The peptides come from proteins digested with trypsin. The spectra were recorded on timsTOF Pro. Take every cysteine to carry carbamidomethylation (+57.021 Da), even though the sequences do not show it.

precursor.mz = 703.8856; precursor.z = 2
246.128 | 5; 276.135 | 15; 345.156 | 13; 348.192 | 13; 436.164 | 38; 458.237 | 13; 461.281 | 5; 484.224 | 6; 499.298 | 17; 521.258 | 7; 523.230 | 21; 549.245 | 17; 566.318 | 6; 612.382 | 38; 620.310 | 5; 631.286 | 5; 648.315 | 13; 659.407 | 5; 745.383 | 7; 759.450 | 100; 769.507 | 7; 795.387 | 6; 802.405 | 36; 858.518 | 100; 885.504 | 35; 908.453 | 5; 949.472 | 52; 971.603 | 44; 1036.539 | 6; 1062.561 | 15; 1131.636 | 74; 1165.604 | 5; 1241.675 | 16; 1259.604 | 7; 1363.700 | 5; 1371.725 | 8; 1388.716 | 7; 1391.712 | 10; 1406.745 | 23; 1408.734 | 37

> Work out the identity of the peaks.
mz,ion
499.298,y4
612.382,y5
759.450,y6
858.518,y7
971.603,y8
1131.636,y9
566.318,y9^2+
276.135,b2
436.164,b3
549.245,b4
648.315,b5
795.387,b6
631.286,b5-NH3

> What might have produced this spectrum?
FQCIVFLNIPR (prob. 0.99)

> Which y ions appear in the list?
y4, y5, y6, y7, y8 and y9.

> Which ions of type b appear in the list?
b2, b3, b4, b5 and b6.